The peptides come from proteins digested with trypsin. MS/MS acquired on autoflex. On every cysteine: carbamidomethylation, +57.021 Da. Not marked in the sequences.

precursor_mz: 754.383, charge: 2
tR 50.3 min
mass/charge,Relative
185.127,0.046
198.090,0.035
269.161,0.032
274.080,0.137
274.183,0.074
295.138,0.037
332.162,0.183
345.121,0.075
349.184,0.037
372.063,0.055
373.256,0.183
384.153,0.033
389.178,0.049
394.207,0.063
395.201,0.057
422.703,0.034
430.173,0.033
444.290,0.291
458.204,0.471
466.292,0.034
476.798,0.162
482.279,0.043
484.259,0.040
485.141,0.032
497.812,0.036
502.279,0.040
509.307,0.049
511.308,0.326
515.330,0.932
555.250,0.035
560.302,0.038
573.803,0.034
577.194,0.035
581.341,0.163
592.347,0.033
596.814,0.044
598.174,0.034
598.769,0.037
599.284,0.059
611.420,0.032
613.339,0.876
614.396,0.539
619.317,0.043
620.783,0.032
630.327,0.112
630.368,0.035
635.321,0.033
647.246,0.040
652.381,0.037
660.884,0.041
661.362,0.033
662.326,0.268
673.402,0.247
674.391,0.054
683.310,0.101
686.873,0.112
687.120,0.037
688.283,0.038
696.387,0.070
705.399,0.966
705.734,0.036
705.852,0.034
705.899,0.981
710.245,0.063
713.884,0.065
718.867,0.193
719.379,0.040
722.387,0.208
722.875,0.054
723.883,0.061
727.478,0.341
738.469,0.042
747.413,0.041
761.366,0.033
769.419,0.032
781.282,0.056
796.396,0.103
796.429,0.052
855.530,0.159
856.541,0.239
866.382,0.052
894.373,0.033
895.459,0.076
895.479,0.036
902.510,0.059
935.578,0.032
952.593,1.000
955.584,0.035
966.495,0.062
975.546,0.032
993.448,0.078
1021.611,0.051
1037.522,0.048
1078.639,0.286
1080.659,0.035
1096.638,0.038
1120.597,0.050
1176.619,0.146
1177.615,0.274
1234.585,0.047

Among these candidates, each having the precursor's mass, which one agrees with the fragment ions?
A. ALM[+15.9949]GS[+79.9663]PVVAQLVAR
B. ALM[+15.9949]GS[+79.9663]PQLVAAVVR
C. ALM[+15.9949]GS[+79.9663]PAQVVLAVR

(B)
For the b and y ions, the match counts are 10 for A, 20 for B and 12 for C.

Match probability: 0.99
Identified fragments: y9 952.593 | precursor-H3PO4^2+i 705.899 | precursor-H3PO4^2 705.399 | y5 515.330 | y12-H3PO4^2 613.339 | y6 614.396 | b5-H3PO4 458.204 | y7 727.478 | y10-H3PO4^2 511.308 | y4 444.290 | y11-H3PO4 1078.639 | y12^2 662.326 | precursor-CH4SO^2 722.387 | y13^2 718.867 | y3 373.256 | b3 332.162 | y9^2 476.798 | y8 855.530 | y11 1176.619 | y12-CH4SO^2 630.327 | b8-H3PO4 796.396 | b7-H3PO4 683.310 | b9 993.448 | y2 274.183 | b10-H3PO4 966.495 | b7 781.282 | internal M[+15.9949]GS[+79.9663] 372.063 | a8 866.382 | y10-H3PO4 1021.611 | b4 389.178 | internal PQLVA 509.307 | b12 1234.585 | b2 185.127 | y10^2 560.302 | b9-H3PO4 895.479 | b6-H3PO4 555.250 | b8 894.373 | y9-NH3 935.578 | internal LM[+15.9949]GS[+79.9663] 485.141